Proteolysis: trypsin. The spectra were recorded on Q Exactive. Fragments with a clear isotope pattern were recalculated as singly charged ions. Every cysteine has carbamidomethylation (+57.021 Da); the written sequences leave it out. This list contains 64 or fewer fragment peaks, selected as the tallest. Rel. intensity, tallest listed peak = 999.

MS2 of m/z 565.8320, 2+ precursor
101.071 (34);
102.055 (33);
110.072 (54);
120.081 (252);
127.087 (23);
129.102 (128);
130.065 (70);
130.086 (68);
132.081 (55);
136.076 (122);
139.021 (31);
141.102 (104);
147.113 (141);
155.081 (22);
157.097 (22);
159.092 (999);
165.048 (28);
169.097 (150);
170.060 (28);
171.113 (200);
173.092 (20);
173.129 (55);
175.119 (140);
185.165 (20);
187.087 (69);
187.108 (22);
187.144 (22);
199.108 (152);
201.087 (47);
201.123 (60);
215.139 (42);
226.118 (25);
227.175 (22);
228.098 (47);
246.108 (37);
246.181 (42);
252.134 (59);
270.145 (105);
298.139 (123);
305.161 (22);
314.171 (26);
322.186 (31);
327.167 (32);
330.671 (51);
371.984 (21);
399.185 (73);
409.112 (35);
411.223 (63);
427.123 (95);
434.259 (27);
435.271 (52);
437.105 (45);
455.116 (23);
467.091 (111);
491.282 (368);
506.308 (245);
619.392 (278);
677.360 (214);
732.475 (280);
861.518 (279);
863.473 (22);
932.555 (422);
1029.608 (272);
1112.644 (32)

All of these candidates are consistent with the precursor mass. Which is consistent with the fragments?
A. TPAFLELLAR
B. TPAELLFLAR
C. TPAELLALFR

Answer: C
Matching the b and y ions to the spectrum gives 6 for A, 10 for B and 12 for C.

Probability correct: 0.99
Assignments: imm. E 102.055, imm. F 120.081, internal-PA-CO 141.102, internal-PA 169.097, a2 171.113, internal-AE-CO 173.092, y1 175.119, b2 199.108, internal-AE 201.087, internal-LL 227.175, b3-H2O 252.134, b3 270.145, internal-PAE 298.139, y2-NH3 305.161, internal-AEL 314.171, y2 322.186, b4 399.185, internal-PAEL 411.223, y3 435.271, y4 506.308, y5 619.392, y6 732.475, y7 861.518, y8 932.555, y9 1029.608